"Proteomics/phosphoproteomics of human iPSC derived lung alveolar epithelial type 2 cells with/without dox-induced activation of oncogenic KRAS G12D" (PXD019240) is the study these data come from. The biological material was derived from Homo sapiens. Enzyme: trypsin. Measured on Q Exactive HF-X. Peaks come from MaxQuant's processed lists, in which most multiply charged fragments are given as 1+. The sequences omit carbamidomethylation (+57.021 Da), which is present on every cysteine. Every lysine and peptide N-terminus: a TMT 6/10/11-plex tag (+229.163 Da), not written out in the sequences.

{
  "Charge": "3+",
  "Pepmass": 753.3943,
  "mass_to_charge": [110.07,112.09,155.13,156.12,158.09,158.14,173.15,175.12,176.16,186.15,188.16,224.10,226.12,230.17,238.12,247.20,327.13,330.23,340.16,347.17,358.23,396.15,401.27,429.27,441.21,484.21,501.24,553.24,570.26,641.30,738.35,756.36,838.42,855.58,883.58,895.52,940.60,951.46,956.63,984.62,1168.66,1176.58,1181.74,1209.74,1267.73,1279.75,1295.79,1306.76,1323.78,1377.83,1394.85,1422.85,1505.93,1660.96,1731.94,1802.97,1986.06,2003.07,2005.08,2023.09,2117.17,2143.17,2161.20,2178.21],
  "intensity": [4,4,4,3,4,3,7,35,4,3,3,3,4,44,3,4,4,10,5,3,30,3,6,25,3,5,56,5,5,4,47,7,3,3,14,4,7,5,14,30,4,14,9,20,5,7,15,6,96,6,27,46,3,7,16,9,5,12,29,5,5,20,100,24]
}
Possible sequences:
1. QAPKTPQNVPAS[Phospho]PGGDR	secure
Precursor mass error: -0.5 ppm
Bond coverage: 10 of 16
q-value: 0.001
Measured neutral mass: 2257.161 Da
Residues whose order the peaks leave open: P3-K4, P6-Q7, P10-S12, P13-G14, G15-D16
Ion assignments:
175.12 → y1
347.17 → y3
501.24 → y5
358.23 → b1
429.27 → b2
883.58 → b4
984.62 → b5
1209.74 → b7
1323.78 → b8
1422.85 → b9
158.09 → y1-NH3
484.21 → y5-NH3
570.26 → y6-H3PO4
641.30 → y7-H3PO4
738.35 → y8-H3PO4
951.46 → y10-H3PO4
1176.58 → y12-H3PO4
1731.94 → y15-H3PO4
1802.97 → y16-H3PO4
1306.76 → b8-NH3
330.23 → a1
401.27 → a2
855.58 → a4
956.63 → a5
1181.74 → a7
1295.79 → a8
1394.85 → a9
226.12 → internal PQ
327.13 → internal PGGD
340.16 → internal PQN
441.21 → internal TPQN
895.52 → internal PKTPQN
112.09 → Imm-R-NH3
230.17 → cleaved tag